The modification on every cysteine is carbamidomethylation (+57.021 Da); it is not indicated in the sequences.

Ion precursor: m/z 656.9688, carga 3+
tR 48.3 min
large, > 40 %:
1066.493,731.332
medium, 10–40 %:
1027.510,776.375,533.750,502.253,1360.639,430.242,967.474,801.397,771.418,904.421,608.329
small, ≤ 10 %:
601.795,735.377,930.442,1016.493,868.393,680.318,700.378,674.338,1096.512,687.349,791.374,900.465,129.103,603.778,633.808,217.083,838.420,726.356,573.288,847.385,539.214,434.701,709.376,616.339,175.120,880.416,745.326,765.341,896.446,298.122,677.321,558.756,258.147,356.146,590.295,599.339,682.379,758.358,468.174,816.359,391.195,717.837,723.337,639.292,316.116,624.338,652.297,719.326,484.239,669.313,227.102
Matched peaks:
- 175.120: y1
- 391.195: y3
- 731.332: y6
- 868.393: y7
- 434.701: y7++
- 1066.493: y9
- 533.750: y9++
- 590.295: y10++
- 633.808: y11++
- 726.356: y13++
- 217.083: b2
- 717.837: y13-NH3++
- 723.337: b14-H2O++
Sequence: SETAENASLPTHPQDSER (prob. 0.99)
Chemical formula: C79H125N25O34
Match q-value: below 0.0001
Neutral mass: 1967.885 Da
Stretches of unproven order: S1-E2, T3-E5, N6-A7, P10-T11, P13-D15, S16-E17

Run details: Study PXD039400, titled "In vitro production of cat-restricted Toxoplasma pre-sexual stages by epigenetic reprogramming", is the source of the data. Species in the dataset: Homo sapiens and Toxoplasma gondii RH. The sample: strain: RH AP2XII-1 mAID / AP2XI-2 mAID; material: infected human foreskin fibroblast cells; genotype: AP2XII-1 and AP2XI-2 conditional double knockdown (auxin-inducible degron); treatment: indole-3-acetic acid (AP2 depletion); time: 48 h; medium: DMEM with 10% fetal bovine serum. Proteins were proteolysed with trypsin. Instrument = Q Exactive HF.